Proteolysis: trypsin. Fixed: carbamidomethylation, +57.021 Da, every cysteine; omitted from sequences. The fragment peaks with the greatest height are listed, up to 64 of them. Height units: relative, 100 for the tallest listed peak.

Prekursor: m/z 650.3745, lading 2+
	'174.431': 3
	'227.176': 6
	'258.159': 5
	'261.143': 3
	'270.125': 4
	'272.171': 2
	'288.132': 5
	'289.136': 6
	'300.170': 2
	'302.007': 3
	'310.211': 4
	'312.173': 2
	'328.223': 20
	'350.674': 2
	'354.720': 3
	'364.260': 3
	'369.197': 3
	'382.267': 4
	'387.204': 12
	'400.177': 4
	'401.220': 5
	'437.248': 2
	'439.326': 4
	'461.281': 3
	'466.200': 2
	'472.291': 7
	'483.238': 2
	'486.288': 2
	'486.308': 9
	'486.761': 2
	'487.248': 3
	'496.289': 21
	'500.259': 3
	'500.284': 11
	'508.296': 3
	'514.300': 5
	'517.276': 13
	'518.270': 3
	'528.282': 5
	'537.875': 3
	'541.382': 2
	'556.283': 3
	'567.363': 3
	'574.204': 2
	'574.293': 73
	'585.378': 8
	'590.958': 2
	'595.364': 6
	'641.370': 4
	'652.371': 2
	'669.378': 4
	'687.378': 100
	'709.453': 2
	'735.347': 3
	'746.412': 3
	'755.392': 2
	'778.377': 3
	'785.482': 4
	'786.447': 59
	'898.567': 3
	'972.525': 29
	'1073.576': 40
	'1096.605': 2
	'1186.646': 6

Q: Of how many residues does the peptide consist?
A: The peptide is 12 residues long.

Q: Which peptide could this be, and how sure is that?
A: LLTWVIGTGSPR 0.99

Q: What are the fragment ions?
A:
* 227.176 = b2+
* 270.125 = internal-TW-H2O
* 272.171 = y2+
* 288.132 = internal-TW
* 310.211 = b3-H2O+
* 328.223 = b3+
* 387.204 = internal-TWV
* 401.220 = internal-LTW
* 486.308 = a4+
* 486.761 = y9++
* 496.289 = b4-H2O+
* 500.284 = internal-LTWV
* 514.300 = b4+
* 517.276 = y5+
* 528.282 = y10-H2O++
* 556.283 = y6-H2O+
* 574.293 = y6+
* 595.364 = b5-H2O+
* 641.370 = prec-H2O++
* 687.378 = y7+
* 786.447 = y8+
* 972.525 = y9+
* 1073.576 = y10+
* 1186.646 = y11+